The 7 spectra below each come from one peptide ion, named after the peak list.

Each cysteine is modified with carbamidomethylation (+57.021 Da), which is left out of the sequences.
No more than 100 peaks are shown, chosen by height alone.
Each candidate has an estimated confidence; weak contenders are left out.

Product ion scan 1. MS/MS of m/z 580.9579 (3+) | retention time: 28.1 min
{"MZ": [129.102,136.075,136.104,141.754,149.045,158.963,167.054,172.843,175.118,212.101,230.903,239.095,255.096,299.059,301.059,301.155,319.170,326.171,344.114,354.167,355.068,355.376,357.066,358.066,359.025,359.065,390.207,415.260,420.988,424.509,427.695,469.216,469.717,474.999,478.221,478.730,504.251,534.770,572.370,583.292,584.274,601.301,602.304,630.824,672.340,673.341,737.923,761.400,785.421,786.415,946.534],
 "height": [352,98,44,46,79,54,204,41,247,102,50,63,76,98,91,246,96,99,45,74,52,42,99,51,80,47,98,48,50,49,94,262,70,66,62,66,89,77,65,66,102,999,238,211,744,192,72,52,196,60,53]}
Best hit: KSNIHCNTIAPNAGSR with an M+1 precursor
Confidence in the match: 90%
Modifications: only the fixed ones | Neutral mass: 1739.852 Da (M+1 peak)
Marked peaks: 175.12 [y1], 212.10 [internal-PN], 301.16 [y6++], 319.17 [y3], 390.21 [y4], 427.70 [b7++], 469.22 [b8-H2O++], 469.72 [b8-H2O++ isotope], 478.22 [b8++], 504.25 [y5], 534.77 [b9++], 583.29 [y6-H2O], 584.27 [y6-NH3], 601.30 [y6], 602.30 [y6 isotope], 672.34 [y7], 673.34 [y7 isotope], 785.42 [y8]

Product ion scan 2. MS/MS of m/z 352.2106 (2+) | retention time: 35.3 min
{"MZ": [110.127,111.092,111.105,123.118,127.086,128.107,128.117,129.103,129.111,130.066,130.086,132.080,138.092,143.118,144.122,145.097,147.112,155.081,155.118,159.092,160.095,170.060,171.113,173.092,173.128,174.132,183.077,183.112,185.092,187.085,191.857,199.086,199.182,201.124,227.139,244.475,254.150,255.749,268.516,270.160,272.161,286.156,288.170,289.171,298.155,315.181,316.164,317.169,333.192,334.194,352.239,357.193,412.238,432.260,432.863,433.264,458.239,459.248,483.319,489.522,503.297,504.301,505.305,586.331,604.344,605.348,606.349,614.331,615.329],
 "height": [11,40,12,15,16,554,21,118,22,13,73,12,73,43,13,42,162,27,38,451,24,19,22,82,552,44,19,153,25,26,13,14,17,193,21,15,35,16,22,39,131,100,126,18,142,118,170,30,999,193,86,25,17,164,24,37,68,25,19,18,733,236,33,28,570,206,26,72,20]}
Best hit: VTAVWK
Confidence in the match: 99%
Modifications: none | Neutral mass: 702.407 Da
Marked peaks: 129.10 [y1-H2O], 130.09 [y1-NH3], 143.12 [internal-AV-CO], 144.12 [internal-AV-CO isotope], 145.10 [internal-TA-CO], 147.11 [y1], 155.08 [internal-TA-H2O], 159.09 [imm W], 160.10 [imm W isotope], 171.11 [internal-AV], 173.09 [internal-TA], 173.13 [a2], 174.13 [a2 isotope], 183.11 [b2-H2O], 201.12 [b2], 254.15 [b3-H2O], 272.16 [b3], 286.16 [internal-VW], 315.18 [y2-H2O], 316.16 [y2-NH3], 317.17 [y2-NH3 isotope], 333.19 [y2], 334.19 [y2 isotope], 357.19 [internal-AVW], 432.26 [y3], 433.26 [y3 isotope], 458.24 [internal-TAVW], 503.30 [y4], 504.30 [y4 isotope], 505.31 [y4 2nd isotope], 586.33 [y5-H2O], 604.34 [y5], 605.35 [y5 isotope], 606.35 [y5 2nd isotope]

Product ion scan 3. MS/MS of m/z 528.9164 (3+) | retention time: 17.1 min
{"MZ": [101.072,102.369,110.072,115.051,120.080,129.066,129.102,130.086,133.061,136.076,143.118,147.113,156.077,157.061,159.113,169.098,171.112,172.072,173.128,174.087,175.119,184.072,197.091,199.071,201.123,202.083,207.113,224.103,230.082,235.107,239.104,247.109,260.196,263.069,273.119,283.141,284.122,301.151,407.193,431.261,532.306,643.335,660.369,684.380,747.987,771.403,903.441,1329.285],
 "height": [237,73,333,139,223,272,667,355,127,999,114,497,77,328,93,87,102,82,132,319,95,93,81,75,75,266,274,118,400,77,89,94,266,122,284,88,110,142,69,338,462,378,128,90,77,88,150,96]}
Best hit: NSVAYM(+15.99)DQQTGNLK
Confidence in the match: 99%
Modifications: oxidation on M6 | Neutral mass: 1583.727 Da
Marked peaks: 101.07 [imm Q], 129.10 [y1-H2O], 130.09 [y1-NH3], 136.08 [imm Y], 143.12 [internal-VA-CO], 147.11 [y1], 171.11 [internal-VA], 172.07 [internal-GN], 174.09 [a2], 184.07 [b2-H2O], 202.08 [b2], 207.11 [internal-AY-CO], 235.11 [internal-AY], 260.20 [y2], 263.07 [internal-M(+15.99)D], 273.12 [internal-TGN], 283.14 [b3-H2O], 284.12 [b3-NH3], 301.15 [b3], 431.26 [y4], 532.31 [y5], 643.34 [y6-NH3], 660.37 [y6], 771.40 [y7-NH3]

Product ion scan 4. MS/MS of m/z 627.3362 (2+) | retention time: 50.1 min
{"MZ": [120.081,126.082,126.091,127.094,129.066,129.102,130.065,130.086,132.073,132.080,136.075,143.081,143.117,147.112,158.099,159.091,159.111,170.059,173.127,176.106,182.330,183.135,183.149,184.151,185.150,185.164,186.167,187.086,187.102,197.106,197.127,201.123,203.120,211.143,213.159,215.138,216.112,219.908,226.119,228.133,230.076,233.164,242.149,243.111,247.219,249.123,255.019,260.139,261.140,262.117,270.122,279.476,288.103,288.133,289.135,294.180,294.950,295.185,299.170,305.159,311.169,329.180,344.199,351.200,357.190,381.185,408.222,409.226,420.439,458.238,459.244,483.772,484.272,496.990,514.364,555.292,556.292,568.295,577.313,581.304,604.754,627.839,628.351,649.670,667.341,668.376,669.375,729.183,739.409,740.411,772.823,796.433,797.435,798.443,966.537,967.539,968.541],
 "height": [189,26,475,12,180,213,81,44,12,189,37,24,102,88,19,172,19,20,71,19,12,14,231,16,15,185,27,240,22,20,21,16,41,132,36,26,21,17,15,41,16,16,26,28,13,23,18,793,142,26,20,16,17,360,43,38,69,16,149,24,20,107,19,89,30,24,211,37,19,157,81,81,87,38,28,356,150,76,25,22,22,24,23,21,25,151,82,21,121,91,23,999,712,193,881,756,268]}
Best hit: TWK(+42.01)GAIFGGFK
Confidence in the match: 99%
Modifications: acetylation on K3 | Neutral mass: 1252.658 Da
Marked peaks: 120.08 [imm F], 126.09 [imm K(ac)-NH3], 127.09 [imm K(ac)-NH3 isotope], 129.07 [internal-GA], 129.10 [y1-H2O], 130.09 [y1-NH3], 143.12 [imm K(ac)], 147.11 [y1], 159.09 [imm W], 228.13 [internal-K(+42.01)G], 242.15 [internal-GAI], 260.14 [a2], 261.14 [a2 isotope], 262.12 [internal-FGG], 270.12 [b2-H2O], 288.13 [b2], 289.14 [b2 isotope], 294.18 [y2], 295.19 [y2 isotope], 299.17 [internal-K(+42.01)GA], 351.20 [y3], 357.19 [internal-WK(+42.01)], 408.22 [y4], 409.23 [y4 isotope], 458.24 [b3], 459.24 [b3 isotope], 483.77 [y9++], 484.27 [y9++ isotope], 555.29 [y5], 556.29 [y5 isotope], 668.38 [y6], 669.38 [y6 isotope], 739.41 [y7], 740.41 [y7 isotope], 796.43 [y8], 797.44 [y8 isotope], 798.44 [y8 2nd isotope], 966.54 [y9], 967.54 [y9 isotope], 968.54 [y9 2nd isotope]

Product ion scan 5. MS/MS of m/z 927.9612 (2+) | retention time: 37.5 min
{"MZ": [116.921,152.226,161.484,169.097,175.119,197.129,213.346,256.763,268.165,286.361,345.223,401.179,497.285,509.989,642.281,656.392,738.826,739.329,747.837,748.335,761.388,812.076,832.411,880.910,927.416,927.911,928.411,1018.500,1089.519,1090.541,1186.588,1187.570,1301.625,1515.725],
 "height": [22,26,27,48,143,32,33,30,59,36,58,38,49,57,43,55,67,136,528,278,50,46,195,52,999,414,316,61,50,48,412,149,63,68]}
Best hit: APVATNNPAWAVQEETR with an M+1 precursor
Confidence in the match: 90%
Modifications: none | Neutral mass: 1853.908 Da (M+1 peak)
Marked peaks: 169.10 [b2], 175.12 [y1], 197.13 [internal-PV], 268.17 [b3], 401.18 [internal-ATNN], 761.39 [y6], 832.41 [y7], 1018.50 [y8], 1089.52 [y9], 1186.59 [y10], 1515.73 [y13]

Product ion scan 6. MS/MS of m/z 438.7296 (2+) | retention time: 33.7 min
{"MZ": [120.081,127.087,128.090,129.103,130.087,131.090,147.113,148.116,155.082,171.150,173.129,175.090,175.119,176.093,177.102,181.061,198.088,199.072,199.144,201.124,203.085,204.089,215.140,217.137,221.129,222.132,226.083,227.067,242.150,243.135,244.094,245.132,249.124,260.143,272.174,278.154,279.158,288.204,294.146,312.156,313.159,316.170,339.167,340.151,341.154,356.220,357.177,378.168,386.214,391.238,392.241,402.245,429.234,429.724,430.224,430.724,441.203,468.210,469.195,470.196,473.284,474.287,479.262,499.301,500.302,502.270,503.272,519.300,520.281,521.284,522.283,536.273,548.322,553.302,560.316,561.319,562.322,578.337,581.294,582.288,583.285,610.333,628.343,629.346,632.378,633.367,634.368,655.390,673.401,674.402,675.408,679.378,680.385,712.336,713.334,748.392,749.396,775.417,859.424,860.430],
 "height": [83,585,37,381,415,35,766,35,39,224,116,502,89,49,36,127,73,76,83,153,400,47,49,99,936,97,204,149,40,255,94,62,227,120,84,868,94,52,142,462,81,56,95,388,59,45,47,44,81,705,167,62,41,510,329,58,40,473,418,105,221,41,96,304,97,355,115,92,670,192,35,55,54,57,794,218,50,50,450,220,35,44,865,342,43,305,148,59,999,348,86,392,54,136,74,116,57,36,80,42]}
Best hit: QDIQ(+0.98)IMK
Confidence in the match: 99%
Modifications: deamidation on Q4 | Neutral mass: 875.445 Da
Marked peaks: 129.10 [y1-H2O], 130.09 [y1-NH3], 131.09 [y1-NH3 isotope], 147.11 [y1], 148.12 [y1 isotope], 226.08 [b2-H2O], 227.07 [b2-NH3], 244.09 [b2], 260.14 [y2-H2O], 278.15 [y2], 279.16 [y2 isotope], 339.17 [b3-H2O], 340.15 [b3-NH3], 341.15 [b3-NH3 isotope], 356.22 [internal-IQ(+0.98)I], 357.18 [b3], 391.24 [y3], 392.24 [y3 isotope], 429.72 [prec-H2O++], 430.22 [prec-H2O++ isotope], 430.72 [prec-H2O++ 2nd isotope], 468.21 [b4-H2O], 469.20 [b4-NH3], 470.20 [b4-NH3 isotope], 502.27 [y4-H2O], 503.27 [y4-H2O isotope], 520.28 [y4], 521.28 [y4 isotope], 522.28 [y4 2nd isotope], 581.29 [b5-H2O], 633.37 [y5], 634.37 [y5 isotope], 712.34 [b6-H2O], 713.33 [b6-H2O isotope], 748.39 [y6], 749.40 [y6 isotope]

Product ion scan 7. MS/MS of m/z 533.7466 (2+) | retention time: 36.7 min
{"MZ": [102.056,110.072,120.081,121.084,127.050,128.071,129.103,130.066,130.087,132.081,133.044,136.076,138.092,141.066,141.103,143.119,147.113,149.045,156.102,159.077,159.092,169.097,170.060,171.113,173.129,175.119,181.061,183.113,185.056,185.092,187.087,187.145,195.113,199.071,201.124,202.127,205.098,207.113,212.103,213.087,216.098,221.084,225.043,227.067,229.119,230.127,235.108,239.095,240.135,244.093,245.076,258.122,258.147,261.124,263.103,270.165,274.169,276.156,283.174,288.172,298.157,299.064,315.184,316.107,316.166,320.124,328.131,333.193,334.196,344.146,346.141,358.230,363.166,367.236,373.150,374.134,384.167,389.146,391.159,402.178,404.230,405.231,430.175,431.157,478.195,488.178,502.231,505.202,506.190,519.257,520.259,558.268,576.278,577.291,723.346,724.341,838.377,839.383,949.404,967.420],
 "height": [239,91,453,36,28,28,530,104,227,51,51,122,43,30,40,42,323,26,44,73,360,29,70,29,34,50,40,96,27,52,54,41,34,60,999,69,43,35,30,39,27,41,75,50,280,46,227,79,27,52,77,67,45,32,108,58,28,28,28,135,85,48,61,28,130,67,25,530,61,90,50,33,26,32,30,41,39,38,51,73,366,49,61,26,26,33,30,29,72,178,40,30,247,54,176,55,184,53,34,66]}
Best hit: VEDFGN(+0.98)AWK
Confidence in the match: 99%
Modifications: deamidation on N6 | Neutral mass: 1065.479 Da
Marked peaks: 102.06 [imm E], 120.08 [imm F], 121.08 [imm F isotope], 129.10 [y1-H2O], 130.09 [y1-NH3], 147.11 [y1], 159.09 [imm W], 201.12 [a2], 202.13 [a2 isotope], 205.10 [internal-FG], 227.07 [internal-ED-H2O], 229.12 [b2], 230.13 [internal-AW-CO], 235.11 [internal-DF-CO], 244.09 [internal-GN(+0.98)A], 245.08 [internal-ED], 258.12 [internal-AW], 263.10 [internal-DF], 315.18 [y2-H2O], 316.17 [y2-NH3], 320.12 [internal-DFG], 333.19 [y2], 334.20 [y2 isotope], 344.15 [b3], 373.15 [internal-N(+0.98)AW], 391.16 [internal-FGN(+0.98)A], 404.23 [y3], 405.23 [y3 isotope], 430.18 [internal-GN(+0.98)AW], 502.23 [y4-NH3], 519.26 [y4], 520.26 [y4 isotope], 576.28 [y5], 723.35 [y6], 838.38 [y7], 839.38 [y7 isotope], 949.40 [y8-H2O], 967.42 [y8]

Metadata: Organism(s): Homo sapiens. The sample was digested using trypsin. The data were collected using HCD fragmentation.